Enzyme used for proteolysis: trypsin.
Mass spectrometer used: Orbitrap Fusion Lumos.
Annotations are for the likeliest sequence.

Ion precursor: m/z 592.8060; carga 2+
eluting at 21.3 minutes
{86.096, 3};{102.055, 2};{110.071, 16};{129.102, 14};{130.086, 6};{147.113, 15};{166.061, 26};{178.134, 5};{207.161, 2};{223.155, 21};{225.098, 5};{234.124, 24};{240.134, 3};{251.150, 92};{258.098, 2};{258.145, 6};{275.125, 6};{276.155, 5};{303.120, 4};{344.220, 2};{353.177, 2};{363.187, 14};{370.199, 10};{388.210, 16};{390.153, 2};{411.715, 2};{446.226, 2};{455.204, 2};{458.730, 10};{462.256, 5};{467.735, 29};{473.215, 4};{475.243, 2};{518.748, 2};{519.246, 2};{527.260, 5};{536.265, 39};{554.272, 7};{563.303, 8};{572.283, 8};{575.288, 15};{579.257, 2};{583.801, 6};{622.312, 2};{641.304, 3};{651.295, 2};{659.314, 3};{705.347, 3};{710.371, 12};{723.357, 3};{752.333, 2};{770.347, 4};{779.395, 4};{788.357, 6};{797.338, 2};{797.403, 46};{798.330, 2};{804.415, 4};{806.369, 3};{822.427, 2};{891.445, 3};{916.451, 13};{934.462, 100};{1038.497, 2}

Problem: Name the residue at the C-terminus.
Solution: K, lysine.

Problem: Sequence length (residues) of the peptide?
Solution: 10 amino acid residues.

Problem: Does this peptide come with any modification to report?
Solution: No, none.

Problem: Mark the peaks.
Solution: 147.113 (y1 +K), 276.155 (y2 +E), 363.187 (y3 +S), 462.256 (y4 +V), 563.303 (y5 +T), 710.371 (y6 +F), 797.403 (y7 +S), 934.462 (y8 +H), 467.735 (y8^2+), 536.265 (y9^2+ +H), 251.150 (b2 +LH), 388.210 (b3 +H), 475.243 (b4 +S), 622.312 (b5 +F), 723.357 (b6 +T), 822.427 (b7 +V), 411.715 (b7^2+), 1038.497 (b9 +SE), 129.102 (y1-H2O), 130.086 (y1-NH3), 258.145 (y2-H2O), 779.395 (y7-H2O), 916.451 (y8-H2O), 458.730 (y8-H2O^2+), 527.260 (y9-H2O^2+), 370.199 (b3-H2O), 705.347 (b6-H2O), 353.177 (b6-H2O^2+), 804.415 (b7-H2O), 891.445 (b8-H2O), 446.226 (b8-H2O^2+), 223.155 (a2), 583.801 (p-H2O^2+), 225.098 (internal HS), 275.125 (internal HH), 473.215 (internal HSFT), 86.096 (imm(L/I)), 102.055 (imm(E)), 110.071 (imm(H))

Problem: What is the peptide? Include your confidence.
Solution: LHHSFTVSEK, firm

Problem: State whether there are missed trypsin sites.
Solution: No, none.

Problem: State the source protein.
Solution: Fructose-1,6-bisphosphatase class 3 (fbp, A0A2D3L4N5), residues 387 to 396.